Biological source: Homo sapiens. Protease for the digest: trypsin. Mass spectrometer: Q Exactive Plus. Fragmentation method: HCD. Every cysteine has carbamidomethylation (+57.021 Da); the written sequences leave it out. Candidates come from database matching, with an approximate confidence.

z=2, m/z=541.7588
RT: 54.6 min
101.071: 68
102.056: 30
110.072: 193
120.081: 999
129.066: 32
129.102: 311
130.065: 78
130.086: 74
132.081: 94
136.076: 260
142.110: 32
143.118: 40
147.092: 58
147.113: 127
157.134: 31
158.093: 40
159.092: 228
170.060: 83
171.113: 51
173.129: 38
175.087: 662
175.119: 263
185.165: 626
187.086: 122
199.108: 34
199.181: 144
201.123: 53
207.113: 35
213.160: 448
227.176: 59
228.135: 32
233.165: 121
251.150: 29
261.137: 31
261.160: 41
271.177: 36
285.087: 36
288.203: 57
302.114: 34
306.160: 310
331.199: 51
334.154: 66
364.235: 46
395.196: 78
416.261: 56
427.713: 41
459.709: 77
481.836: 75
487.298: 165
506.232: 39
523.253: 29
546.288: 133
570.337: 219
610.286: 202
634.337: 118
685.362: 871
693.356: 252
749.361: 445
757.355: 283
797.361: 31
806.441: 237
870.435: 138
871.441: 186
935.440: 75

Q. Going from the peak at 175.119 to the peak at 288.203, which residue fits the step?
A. Gap 113.084: leucine or isoleucine (L/I), residue mass 113.084.

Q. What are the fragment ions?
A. 175.119: y(1), 288.203: y(2), 416.261: y(3), 487.298: y(4), 634.337: y(5), 749.361: y(6), 935.440: y(7), 334.154: b(2), 158.093: y(1)-NH3, 271.177: y(2)-NH3, 570.337: y(5)-CH4SO, 685.362: y(6)-CH4SO, 871.441: y(7)-CH4SO, 459.709: y(7)-NH3^2, 306.160: a(2), 101.071: imm. Q, 120.081: imm. F, 159.092: imm. W

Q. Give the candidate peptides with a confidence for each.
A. FWDM(+15.99)AQLR (confidence 99%)
Probable co-eluting peptide: VLIFSQM(+15.99)TK, 2+, precursor 541.80. Ions: 147.113: y(1), 213.160: b(2), 395.196: y(3), 523.253: y(4), 610.286: y(5), 757.355: y(6), 870.435: y(7)